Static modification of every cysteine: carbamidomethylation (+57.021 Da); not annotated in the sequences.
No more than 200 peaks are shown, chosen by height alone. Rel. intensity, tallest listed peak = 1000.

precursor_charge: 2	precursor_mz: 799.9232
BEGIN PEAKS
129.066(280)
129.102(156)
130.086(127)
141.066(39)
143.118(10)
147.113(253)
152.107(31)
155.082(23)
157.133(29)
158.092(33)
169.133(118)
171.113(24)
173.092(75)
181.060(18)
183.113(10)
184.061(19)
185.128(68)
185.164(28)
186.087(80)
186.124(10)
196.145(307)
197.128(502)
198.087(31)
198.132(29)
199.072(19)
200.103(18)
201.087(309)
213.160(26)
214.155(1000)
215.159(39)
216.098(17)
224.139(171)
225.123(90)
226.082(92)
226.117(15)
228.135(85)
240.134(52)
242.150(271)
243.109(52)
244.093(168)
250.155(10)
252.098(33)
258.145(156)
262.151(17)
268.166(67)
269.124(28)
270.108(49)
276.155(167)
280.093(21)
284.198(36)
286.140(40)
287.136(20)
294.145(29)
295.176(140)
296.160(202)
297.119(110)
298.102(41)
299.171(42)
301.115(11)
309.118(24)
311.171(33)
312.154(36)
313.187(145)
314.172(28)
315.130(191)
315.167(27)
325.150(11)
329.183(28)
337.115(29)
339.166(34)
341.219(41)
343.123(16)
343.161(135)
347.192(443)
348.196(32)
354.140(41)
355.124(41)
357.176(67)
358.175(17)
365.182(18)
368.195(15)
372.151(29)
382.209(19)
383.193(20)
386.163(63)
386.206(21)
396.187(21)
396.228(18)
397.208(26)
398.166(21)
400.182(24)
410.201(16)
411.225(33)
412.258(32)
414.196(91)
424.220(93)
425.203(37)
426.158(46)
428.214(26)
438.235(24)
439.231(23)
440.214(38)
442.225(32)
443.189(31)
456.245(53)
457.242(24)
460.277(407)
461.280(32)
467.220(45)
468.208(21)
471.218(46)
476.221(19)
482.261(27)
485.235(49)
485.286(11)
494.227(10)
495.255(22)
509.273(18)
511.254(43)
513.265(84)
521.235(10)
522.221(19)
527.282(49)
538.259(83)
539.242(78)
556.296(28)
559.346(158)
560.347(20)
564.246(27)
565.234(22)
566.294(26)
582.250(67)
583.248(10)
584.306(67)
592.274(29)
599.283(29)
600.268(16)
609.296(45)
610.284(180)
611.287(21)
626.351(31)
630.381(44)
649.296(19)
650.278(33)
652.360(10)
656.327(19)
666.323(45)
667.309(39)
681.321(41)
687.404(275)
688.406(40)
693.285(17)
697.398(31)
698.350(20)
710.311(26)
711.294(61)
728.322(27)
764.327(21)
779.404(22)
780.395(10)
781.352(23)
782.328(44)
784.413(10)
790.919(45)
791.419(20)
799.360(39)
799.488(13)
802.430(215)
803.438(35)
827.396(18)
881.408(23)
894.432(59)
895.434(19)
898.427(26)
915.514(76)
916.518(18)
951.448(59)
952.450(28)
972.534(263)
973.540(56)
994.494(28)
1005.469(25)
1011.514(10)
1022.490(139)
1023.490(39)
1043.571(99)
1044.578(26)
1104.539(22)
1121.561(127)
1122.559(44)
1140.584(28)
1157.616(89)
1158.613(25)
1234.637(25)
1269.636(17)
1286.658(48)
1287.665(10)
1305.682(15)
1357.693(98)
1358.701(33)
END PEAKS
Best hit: QIAENAGLDGAVIAEK 99%
PTMs: none
Elemental formula: C68H115N19O25
Calculated monoisotopic mass: 1597.8312 Da
Precursor error: +0.4 ppm
Explained intensity: 69%
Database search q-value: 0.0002
Protein: Chaperonin GroEL (groEL, Q73NH7)
Position in protein: 454-469
Order not shown by the fragments: Q1-I2
Fragment annotation: y1 = 147.11, y2 = 276.16, y3 = 347.19, y4 = 460.28, y5 = 559.35, y6 = 630.38, y7 = 687.40, y8 = 802.43, y9 = 915.51, y10 = 972.53, y11 = 1043.57, y12 = 1157.62, y13 = 1286.66, y14 = 1357.69, b2 = 242.15, b3 = 313.19, b4 = 442.23, y1-H2O = 129.10, y1-NH3 = 130.09, y2-H2O = 258.15, y3-H2O = 329.18, y8-H2O = 784.41, y12-NH3 = 1140.58, y13-NH3 = 1269.64, b2-H2O = 224.14, b2-NH3 = 225.12, b3-H2O = 295.18, b3-NH3 = 296.16, b4-H2O = 424.22, b4-NH3 = 425.20, b5-H2O = 538.26, b5-NH3 = 539.24, b6-H2O = 609.30, b6-NH3 = 610.28, b7-H2O = 666.32, b7-NH3 = 667.31, b8-H2O = 779.40, b8-NH3 = 780.40, b9-H2O = 894.43, b10-H2O = 951.45, b11-H2O = 1022.49, b12-H2O = 1121.56, b13-H2O = 1234.64, b14-H2O = 1305.68, a2 = 214.16, precursor-H2O(2+) = 790.92, internal AG = 129.07, internal GL-CO = 143.12, internal IA-CO = 157.13, internal NA-CO = 158.09, internal GL = 171.11, internal AE-CO = 173.09, internal IA = 185.13, internal VI-CO = 185.16, internal NA = 186.09, internal AE = 201.09, internal VI = 213.16, internal EN-CO = 216.10, internal EN-H2O = 226.08, internal GAV = 228.14, internal NAG = 243.11, internal EN = 244.09, internal AVI = 284.20, internal GLD = 286.14, internal AEN-H2O = 297.12, internal IAE = 314.17, internal AEN = 315.13, internal GAVI = 341.22, internal GLDG = 343.16, internal AGLD = 357.18, internal ENAG = 372.15, internal IAEN = 428.21, a2 iso1 = 215.16, y3 iso1 = 348.20, y4 iso1 = 461.28, y5 iso1 = 560.35, b6-NH3 iso1 = 611.29, y7 iso1 = 688.41, precursor-H2O(2+) iso1 = 791.42, y8 iso1 = 803.44, b9-H2O iso1 = 895.43, y9 iso1 = 916.52, b10-H2O iso1 = 952.45, y10 iso1 = 973.54, b11-H2O iso1 = 1023.49, y11 iso1 = 1044.58, b12-H2O iso1 = 1122.56, y12 iso1 = 1158.61, y13 iso1 = 1287.67, y14 iso1 = 1358.70

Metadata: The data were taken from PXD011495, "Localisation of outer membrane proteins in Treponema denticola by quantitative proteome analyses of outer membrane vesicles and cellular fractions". The analysed material came from Treponema denticola ATCC 35405. Recorded for this sample: strain: ATCC 35405. Protein cleavage by trypsin. Measured on Q Exactive.